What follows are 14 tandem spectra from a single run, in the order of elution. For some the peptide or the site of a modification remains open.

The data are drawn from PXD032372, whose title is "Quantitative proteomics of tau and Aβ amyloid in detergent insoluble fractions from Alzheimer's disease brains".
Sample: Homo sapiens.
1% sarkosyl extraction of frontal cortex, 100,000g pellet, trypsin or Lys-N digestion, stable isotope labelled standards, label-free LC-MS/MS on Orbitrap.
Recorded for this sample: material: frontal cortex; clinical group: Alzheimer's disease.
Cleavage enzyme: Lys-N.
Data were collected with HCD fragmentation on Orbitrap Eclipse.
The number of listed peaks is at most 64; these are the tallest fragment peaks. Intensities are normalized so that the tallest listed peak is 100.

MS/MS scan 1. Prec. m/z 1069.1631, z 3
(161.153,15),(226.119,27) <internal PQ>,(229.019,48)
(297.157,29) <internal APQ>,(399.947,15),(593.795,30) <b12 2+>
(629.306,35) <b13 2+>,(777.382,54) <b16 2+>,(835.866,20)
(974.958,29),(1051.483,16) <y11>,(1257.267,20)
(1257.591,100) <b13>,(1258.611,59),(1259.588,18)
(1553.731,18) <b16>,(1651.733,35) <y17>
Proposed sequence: KKGEGDAATEQAAPQAPASSEEKAGSAETESAT isolated at M+1
Probability correct: 60%

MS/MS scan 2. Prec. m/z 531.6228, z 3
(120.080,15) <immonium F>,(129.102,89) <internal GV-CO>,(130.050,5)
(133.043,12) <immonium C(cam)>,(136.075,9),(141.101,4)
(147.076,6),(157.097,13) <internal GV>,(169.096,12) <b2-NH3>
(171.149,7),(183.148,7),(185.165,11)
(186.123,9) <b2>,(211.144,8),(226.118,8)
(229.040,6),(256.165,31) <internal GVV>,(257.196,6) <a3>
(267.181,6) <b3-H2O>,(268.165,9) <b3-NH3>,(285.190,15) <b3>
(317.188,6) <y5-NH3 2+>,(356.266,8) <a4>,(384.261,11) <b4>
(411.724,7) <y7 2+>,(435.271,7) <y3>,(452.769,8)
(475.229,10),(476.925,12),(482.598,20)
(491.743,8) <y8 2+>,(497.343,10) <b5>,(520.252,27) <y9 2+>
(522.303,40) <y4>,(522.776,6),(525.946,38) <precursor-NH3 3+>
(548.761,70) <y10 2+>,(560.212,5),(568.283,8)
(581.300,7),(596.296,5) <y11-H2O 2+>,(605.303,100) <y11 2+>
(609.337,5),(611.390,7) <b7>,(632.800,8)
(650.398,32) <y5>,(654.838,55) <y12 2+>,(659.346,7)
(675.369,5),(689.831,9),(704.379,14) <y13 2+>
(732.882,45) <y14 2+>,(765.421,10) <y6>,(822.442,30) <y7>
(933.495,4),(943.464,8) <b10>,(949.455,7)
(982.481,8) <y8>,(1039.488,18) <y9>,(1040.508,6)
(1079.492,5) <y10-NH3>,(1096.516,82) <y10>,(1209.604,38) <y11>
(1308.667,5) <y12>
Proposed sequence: KGVVLGGC[Carbamidomethyl]GDKSIRF
Probability correct: 99%

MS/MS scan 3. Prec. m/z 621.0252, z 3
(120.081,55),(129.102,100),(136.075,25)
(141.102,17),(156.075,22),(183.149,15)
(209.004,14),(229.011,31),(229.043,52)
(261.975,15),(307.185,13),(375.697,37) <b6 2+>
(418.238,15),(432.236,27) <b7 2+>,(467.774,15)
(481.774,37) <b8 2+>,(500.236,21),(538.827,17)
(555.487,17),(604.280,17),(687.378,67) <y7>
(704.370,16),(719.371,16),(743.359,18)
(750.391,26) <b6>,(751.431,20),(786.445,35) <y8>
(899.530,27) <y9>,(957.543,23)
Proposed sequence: KAQIH[Carbamidomethyl]DLVLVGGSTRIP
Probability correct: 25%
Other possibilities: KAQIHD[Carbamidomethyl]LVLVGGSTRIP - 10%
The doubt is over which residue is modified.

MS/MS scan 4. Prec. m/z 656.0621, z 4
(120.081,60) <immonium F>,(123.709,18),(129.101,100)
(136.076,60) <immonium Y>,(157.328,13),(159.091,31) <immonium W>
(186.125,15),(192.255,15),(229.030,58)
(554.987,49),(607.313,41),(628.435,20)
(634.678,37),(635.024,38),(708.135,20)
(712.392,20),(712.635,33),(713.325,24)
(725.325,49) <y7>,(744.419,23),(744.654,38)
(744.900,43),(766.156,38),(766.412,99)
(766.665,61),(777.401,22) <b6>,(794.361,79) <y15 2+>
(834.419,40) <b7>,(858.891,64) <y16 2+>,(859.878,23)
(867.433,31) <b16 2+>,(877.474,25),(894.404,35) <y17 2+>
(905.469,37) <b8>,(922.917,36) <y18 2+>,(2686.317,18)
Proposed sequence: LSRFSWGAEGQRPGFGYGGRASDY
Probability correct: 90%

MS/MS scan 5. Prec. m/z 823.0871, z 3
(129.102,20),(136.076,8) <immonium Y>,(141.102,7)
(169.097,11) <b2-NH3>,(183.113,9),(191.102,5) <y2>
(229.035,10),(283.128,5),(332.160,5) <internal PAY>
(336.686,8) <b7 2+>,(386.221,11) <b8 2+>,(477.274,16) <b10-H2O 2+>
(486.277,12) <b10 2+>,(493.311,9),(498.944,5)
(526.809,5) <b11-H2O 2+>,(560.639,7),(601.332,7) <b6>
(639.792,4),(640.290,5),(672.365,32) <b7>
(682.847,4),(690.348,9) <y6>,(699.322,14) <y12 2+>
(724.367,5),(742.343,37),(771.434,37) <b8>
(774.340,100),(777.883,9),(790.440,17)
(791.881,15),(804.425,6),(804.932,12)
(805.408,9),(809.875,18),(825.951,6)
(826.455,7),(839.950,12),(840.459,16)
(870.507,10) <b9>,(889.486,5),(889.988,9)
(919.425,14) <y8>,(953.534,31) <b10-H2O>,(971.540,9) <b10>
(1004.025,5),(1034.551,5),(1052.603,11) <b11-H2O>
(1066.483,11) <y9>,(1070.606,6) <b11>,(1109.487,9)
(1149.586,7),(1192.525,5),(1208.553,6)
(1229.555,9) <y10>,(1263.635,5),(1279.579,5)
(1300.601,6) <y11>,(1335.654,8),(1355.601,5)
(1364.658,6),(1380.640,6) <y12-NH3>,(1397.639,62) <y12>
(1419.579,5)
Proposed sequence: GKTVTNAVVTVPAYFNDSQRQAT
Probability correct: 90%

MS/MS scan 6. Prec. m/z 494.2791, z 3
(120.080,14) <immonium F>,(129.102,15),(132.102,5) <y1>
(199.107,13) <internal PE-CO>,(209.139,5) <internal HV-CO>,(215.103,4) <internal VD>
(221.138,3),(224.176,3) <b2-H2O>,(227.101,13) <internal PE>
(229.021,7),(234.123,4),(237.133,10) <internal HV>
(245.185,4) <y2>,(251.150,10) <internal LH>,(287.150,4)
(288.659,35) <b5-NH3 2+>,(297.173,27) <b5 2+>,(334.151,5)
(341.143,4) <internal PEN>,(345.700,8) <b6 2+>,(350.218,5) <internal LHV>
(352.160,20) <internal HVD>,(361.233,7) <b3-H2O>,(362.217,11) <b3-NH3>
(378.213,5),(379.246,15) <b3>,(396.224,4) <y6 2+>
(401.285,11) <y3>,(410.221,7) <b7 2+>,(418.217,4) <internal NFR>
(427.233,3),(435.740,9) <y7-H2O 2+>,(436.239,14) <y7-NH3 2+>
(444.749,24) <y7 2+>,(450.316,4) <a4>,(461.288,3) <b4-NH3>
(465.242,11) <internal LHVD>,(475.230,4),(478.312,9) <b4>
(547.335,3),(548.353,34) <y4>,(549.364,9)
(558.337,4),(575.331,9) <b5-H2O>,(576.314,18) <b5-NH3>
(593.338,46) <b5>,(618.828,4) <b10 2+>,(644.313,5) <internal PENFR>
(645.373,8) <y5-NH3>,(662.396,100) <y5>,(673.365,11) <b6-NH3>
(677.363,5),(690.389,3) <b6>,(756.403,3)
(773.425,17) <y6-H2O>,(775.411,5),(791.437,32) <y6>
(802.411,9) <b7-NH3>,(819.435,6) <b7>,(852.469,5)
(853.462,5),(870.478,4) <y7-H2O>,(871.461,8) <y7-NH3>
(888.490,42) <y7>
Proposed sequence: KLHVDPENFRLL
Probability correct: 99%

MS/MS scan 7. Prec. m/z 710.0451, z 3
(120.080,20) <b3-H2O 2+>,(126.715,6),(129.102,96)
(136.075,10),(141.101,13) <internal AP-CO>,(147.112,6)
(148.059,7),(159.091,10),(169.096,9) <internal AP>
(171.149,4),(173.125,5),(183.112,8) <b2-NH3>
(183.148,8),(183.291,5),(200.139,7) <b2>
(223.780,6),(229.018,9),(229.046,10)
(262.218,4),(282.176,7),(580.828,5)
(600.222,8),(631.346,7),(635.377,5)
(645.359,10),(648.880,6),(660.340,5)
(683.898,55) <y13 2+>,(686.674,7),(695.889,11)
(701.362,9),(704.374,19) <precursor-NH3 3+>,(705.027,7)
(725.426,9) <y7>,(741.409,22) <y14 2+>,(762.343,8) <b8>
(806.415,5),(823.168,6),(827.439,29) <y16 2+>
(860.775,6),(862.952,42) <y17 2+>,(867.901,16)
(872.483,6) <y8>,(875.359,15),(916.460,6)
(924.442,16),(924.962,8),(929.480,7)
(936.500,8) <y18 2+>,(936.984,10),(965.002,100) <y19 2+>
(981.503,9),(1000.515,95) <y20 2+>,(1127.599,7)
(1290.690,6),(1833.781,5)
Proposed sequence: KAGFAGDDAPRAVFPSIVGRP
Probability correct: 90%

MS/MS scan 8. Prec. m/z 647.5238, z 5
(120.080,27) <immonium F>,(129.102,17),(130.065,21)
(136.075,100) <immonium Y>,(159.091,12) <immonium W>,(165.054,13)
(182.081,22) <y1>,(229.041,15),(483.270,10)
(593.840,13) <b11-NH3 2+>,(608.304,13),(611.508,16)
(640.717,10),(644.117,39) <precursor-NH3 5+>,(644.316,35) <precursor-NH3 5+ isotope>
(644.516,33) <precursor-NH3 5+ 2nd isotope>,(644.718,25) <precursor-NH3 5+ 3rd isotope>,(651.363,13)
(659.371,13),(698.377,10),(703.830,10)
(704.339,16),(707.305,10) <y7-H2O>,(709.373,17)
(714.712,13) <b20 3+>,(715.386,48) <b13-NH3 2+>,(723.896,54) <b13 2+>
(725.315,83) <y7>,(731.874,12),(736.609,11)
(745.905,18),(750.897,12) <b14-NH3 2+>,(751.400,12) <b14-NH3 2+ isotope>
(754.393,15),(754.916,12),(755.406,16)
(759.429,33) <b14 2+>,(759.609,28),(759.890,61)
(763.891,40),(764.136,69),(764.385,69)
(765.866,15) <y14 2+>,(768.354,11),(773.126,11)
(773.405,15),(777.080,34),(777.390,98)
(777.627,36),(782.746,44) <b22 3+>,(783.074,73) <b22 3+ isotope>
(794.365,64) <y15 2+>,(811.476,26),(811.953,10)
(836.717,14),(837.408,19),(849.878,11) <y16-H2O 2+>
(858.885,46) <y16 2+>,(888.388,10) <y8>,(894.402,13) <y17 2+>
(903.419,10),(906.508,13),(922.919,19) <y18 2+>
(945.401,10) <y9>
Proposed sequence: KGRGLSLSR[Methyl]FSWGAEGQRPGFGYGGRASDY
Probability correct: 20%
Other possibilities: KGR[Methyl]GLSLSRFSWGAEGQRPGFGYGGRASDY - 15%
The doubt is over which residue is modified.

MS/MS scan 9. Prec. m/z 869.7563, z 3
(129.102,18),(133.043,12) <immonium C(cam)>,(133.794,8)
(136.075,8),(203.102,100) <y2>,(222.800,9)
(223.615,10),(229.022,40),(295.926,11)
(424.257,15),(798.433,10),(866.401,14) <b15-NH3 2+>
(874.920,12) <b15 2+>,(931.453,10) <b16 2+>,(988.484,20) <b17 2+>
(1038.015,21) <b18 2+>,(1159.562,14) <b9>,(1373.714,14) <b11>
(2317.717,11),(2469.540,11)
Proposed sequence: KTVC[Carbamidomethyl]IEK[Carbamidomethyl]NETLGGTC[Carbamidomethyl]LNVGC[Carbamidomethyl]IPS
Probability correct: 15%
Other possibilities: KTVC[Carbamidomethyl]IE[Carbamidomethyl]KNETLGGTC[Carbamidomethyl]LNVGC[Carbamidomethyl]IPS - 10%; KTVC[Carbamidomethyl]IEKNE[Carbamidomethyl]TLGGTC[Carbamidomethyl]LNVGC[Carbamidomethyl]IPS - 10%
The doubt is over which residue is modified.

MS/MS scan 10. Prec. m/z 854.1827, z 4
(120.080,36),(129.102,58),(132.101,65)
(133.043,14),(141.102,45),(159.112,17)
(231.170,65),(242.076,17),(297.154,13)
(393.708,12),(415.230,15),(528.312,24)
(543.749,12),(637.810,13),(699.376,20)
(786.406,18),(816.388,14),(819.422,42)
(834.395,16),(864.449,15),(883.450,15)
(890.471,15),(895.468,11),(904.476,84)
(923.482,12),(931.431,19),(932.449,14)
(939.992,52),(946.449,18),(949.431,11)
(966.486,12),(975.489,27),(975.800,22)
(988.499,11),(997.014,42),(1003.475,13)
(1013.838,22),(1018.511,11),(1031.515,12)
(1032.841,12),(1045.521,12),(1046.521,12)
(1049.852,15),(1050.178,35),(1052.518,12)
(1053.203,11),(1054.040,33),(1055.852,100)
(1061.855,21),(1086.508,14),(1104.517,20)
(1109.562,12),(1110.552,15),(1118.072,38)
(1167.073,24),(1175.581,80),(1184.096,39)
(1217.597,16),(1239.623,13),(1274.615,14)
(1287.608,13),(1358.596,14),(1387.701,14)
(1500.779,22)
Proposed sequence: unidentified

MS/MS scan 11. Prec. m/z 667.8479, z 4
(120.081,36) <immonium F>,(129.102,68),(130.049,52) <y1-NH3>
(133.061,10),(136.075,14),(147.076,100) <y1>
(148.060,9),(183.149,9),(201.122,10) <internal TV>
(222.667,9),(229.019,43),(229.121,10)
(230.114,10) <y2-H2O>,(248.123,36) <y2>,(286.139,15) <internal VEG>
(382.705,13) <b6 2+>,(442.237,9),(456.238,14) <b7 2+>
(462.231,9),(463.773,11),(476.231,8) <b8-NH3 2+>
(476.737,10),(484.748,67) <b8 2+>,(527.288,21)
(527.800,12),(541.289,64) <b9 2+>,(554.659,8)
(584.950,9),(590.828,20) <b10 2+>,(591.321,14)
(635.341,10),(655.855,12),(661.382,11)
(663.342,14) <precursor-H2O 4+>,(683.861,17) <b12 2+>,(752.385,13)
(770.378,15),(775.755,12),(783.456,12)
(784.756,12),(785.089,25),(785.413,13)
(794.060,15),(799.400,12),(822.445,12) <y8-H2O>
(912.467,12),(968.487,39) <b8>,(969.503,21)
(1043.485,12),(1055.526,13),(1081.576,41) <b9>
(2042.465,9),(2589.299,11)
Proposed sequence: KVIH[Carbamidomethyl]DNFGIVEGLM[Oxidation]TTVHAITATQ
Probability correct: 20%
Other possibilities: KVIHD[Carbamidomethyl]NFGIVEGLM[Oxidation]TTVHAITATQ - 10%
The doubt is over which residue is modified.

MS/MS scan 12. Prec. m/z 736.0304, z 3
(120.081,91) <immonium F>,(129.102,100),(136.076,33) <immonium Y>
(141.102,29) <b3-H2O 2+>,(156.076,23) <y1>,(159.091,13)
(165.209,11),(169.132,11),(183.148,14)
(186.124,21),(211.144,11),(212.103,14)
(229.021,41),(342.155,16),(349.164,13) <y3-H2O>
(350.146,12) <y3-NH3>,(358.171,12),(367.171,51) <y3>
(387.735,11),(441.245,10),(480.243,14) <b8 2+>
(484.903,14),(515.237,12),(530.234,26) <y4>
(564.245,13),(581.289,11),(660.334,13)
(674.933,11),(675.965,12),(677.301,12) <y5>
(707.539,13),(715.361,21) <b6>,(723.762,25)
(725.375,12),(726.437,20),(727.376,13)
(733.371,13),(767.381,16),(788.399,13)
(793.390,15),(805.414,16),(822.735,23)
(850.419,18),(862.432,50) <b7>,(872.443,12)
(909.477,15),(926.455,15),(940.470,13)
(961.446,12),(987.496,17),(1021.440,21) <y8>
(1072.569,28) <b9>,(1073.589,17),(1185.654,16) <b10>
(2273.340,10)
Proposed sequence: KLGTEE[Carbamidomethyl]FPLIDQTFYPNH
Probability correct: 25%
Other possibilities: KLGTE[Carbamidomethyl]EFPLIDQTFYPNH - 25%; K[Carbamidomethyl]LGTEEFPLIDQTFYPNH - 10%; [Carbamidomethyl]-KLGTEEFPLIDQTFYPNH - 10%
The doubt is over which residue is modified.

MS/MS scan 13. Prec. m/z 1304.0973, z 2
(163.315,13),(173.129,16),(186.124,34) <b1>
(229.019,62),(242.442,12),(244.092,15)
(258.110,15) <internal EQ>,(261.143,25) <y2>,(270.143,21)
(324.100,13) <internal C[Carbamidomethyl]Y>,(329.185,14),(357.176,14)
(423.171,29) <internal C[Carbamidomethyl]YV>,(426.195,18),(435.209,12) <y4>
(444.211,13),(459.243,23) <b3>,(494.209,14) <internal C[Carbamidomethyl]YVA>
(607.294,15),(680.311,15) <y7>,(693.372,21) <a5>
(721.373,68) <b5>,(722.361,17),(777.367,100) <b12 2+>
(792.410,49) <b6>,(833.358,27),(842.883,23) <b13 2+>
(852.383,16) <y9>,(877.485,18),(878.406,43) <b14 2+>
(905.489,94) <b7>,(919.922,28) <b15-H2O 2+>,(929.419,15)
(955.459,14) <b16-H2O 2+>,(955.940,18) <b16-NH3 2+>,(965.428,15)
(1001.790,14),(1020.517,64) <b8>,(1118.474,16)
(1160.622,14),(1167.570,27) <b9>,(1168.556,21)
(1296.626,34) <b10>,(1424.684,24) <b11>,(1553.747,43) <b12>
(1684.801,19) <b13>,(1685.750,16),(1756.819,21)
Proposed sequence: [Carbamidomethyl]-KLC[Carbamidomethyl]YVALDFEQEMATAASSSSLE
Probability correct: 65%
Other possibilities: K[Carbamidomethyl]LC[Carbamidomethyl]YVALDFEQEMATAASSSSLE - 25%
The doubt is over which residue is modified.

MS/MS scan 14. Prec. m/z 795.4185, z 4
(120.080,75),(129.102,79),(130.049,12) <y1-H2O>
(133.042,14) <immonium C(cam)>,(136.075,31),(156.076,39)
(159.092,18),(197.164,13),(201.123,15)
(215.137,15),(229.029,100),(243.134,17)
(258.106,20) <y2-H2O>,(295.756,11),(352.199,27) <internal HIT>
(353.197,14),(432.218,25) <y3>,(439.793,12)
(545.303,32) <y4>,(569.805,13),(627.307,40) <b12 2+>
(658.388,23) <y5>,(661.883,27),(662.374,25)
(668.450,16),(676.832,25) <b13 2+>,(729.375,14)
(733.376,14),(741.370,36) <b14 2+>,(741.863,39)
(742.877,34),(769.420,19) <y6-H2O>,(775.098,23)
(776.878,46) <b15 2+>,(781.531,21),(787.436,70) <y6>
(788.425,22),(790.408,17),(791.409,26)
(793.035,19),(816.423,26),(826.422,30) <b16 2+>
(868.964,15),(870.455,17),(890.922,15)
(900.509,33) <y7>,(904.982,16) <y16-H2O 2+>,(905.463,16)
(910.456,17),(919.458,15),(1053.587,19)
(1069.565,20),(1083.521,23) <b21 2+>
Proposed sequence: SRAHITLGC[Carbamidomethyl]AADVEAVQTGLDLLEILRQE
Probability correct: 90%